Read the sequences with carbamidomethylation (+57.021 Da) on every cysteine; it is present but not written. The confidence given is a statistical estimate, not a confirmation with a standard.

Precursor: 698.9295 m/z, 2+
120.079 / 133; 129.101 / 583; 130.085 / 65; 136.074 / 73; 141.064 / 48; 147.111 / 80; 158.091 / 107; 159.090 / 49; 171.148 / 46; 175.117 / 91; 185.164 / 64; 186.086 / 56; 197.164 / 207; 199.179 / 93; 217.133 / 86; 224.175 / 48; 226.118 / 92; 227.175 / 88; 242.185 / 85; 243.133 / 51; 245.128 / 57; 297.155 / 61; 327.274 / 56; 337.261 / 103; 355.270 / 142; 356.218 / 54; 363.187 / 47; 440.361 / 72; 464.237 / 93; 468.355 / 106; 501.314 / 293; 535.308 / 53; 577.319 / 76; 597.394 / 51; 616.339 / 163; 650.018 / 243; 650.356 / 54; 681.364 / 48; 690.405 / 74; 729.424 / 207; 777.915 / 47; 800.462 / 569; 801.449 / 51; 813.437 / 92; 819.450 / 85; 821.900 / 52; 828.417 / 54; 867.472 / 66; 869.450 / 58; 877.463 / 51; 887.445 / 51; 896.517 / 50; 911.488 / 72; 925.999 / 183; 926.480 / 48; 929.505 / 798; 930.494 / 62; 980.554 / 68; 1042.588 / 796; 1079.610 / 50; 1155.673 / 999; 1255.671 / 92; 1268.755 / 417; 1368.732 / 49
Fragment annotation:
m/z 158.091: y1-NH3
m/z 175.117: y1
m/z 199.179: internal-LL-CO
m/z 224.175: b2-H2O
m/z 227.175: internal-LL
m/z 242.185: b2
m/z 243.133: internal-LE
m/z 327.274: a3
m/z 337.261: b3-H2O
m/z 355.270: b3
m/z 356.218: internal-LLE
m/z 440.361: a4
m/z 468.355: b4
m/z 501.314: y4
m/z 597.394: b5
m/z 616.339: y5
m/z 729.424: y6
m/z 800.462: y7
m/z 911.488: y8-H2O
m/z 929.505: y8
m/z 1042.588: y9
m/z 1155.673: y10
m/z 1268.755: y11
Best hit: KLLLEALDVNIR
Match confidence: very strong
Modifications: none
Molecular formula: C63H113N17O18
Calculated monoisotopic mass: 1395.8449 Da
Error: -0.4 ppm
Share of listed intensity explained: 60%
Bonds covered: 9 of 11
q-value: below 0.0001
Protein match: Gamma-butyrobetaine dioxygenase (Bbox1, Q924Y0)
Location: 52-63
Organism: Mus musculus
Residues whose order the peaks leave open: V9-I11

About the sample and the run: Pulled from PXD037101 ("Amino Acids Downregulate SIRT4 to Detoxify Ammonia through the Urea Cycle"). The sample under study is from Mus musculus. Sample details: material: liver; extract: carbamyl-lysine peptide immunoenrichment. Enzyme used for proteolysis: trypsin. The instrument in this experiment was Orbitrap Fusion Lumos; ions were fragmented by HCD.